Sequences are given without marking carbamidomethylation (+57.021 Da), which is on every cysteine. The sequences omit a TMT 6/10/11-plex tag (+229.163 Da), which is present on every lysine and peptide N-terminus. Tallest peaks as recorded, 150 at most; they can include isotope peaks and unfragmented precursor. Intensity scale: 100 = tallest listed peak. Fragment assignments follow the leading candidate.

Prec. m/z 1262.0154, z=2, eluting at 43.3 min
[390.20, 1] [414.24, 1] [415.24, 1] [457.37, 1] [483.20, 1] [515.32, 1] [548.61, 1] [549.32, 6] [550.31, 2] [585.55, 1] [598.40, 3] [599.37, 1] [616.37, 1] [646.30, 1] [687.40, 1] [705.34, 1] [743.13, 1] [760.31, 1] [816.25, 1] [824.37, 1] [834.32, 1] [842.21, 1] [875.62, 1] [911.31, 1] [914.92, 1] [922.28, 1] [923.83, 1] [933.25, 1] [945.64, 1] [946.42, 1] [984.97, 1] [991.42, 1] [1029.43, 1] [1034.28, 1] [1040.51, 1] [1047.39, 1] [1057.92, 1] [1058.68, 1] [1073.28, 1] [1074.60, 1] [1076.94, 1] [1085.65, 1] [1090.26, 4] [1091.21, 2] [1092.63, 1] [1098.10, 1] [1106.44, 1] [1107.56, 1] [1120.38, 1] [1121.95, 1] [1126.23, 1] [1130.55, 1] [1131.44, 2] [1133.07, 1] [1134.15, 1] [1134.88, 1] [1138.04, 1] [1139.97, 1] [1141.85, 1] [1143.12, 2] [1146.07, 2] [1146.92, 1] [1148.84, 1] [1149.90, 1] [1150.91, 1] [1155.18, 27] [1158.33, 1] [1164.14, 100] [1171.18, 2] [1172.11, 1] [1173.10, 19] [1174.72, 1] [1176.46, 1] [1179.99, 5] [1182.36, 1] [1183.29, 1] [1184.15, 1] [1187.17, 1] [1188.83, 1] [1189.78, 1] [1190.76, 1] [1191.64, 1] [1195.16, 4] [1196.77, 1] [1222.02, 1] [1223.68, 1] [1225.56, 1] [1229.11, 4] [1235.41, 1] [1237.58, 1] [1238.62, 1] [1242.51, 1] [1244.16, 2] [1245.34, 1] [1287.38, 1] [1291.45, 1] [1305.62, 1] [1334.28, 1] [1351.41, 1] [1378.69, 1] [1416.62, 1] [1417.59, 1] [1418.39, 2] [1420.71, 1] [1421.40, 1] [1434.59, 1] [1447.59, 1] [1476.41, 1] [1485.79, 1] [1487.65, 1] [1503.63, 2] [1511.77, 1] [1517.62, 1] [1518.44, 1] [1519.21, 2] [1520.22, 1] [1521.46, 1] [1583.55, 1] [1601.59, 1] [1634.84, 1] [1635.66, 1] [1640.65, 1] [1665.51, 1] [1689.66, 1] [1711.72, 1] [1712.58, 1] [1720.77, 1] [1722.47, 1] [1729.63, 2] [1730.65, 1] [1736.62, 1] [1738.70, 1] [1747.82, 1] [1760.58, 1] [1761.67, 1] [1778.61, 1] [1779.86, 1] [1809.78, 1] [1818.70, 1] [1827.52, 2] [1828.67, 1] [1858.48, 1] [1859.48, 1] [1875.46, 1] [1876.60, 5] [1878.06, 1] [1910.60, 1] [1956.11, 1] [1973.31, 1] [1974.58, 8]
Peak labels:
b3-H3PO4 598.40
b3-H3PO4 13C 599.37
y14-H3PO4 1729.63
y14-H3PO4 13C 1730.65
Match: ERT(+79.97)PES(+79.97)EEENVEWETNR, probability 90%
Modified residues: phosphorylation on T3 and phosphorylation on S6; Formula: C95[13C]4H154N27[15N]O45P2; Matched intensity: 2%; Backbone bonds with an ion: 0 of 16; Protein's organism: Homo sapiens; Residues whose order the peaks leave open: E1-R17

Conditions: The biological material was derived from Homo sapiens. Recorded for this sample: strain: HEK293T; material: cells; extract: phosphopeptide enrichment (Fe-NTA); fraction: 1. The peptides come from proteins digested with trypsin. Data were collected with CID fragmentation on Orbitrap Fusion Lumos. Fragment masses are of low resolution, good to about 0.5 m/z.